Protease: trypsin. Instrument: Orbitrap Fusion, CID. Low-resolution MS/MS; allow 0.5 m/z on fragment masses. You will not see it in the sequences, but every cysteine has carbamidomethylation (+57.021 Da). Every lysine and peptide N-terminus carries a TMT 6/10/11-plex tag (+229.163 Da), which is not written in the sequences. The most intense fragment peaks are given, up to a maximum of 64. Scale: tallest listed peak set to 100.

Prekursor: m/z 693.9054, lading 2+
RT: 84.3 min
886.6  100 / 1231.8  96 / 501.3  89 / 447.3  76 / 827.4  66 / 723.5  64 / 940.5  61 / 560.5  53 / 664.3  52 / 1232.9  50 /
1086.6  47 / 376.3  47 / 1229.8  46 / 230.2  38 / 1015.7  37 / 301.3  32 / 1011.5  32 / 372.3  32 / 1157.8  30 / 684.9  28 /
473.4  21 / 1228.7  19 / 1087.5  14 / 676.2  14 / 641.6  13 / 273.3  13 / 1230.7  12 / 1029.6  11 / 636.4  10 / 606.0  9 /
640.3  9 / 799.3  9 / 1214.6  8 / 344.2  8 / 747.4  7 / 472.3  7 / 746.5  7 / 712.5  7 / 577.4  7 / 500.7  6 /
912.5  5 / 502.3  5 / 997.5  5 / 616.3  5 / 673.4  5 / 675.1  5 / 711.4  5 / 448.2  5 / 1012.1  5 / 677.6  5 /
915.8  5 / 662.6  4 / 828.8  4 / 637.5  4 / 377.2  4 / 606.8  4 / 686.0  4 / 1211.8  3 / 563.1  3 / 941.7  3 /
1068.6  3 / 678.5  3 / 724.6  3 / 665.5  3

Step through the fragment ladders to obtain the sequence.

The precursor at m/z 693.9054, charge 2+, has a neutral mass of 1385.796 Da.

y fragments, read from the C-terminus, starting with one water and one proton (19.018):
y1 376.3: +357.3 = K(+229.16)
y2 447.3: +71.0 = A
y3 560.5: +113.2 = L/I
y4 723.5: +163.0 = Y
y5 886.6: +163.1 = Y
y6 1015.7: +129.1 = E
y7 1086.6: +70.9 = A
From: last y ion; to: whole peptide (MH+); difference: 300.2 = A with the terminal +229.16

b series, reading in from the N-terminus, initial value a proton (1.007):
b1 301.3: +300.3 = A with the terminal +229.16
b2 372.3: +71.0 = A
b3 501.3: +129.0 = E
b4 664.3: +163.0 = Y
b5 827.4: +163.1 = Y
b6 940.5: +113.1 = L/I
b7 1011.5: +71.0 = A
Last b ion to whole peptide (MH+, less water): 357.3 = K(+229.16)

So the match is AAEYYIAK, and its mass works out to 1385.796 Da. The ladders do not distinguish L from I.

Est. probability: 99%
Peak assignments: 273.3 (a_1+) | 301.3 (b_1+) | 344.2 (a_2+) | 372.3 (b_2+) | 376.3 (y_1+) | 377.2 (y_1+ 13C) | 447.3 (y_2+) | 448.2 (y_2+ 13C) | 473.4 (a_3+) | 501.3 (b_3+) | 502.3 (b_3+ 13C) | 560.5 (y_3+) | 636.4 (a_4+) | 664.3 (b_4+) | 665.5 (b_4+ 13C) | 684.9 (p-H2O++) | 723.5 (y_4+) | 724.6 (y_4+ 13C) | 827.4 (b_5+) | 886.6 (y_5+) | 912.5 (a_6+) | 940.5 (b_6+) | 997.5 (y_6-H2O+) | 1011.5 (b_7+) | 1015.7 (y_6+) | 1068.6 (y_7-H2O+) | 1086.6 (y_7+) | 1087.5 (y_7+ 13C)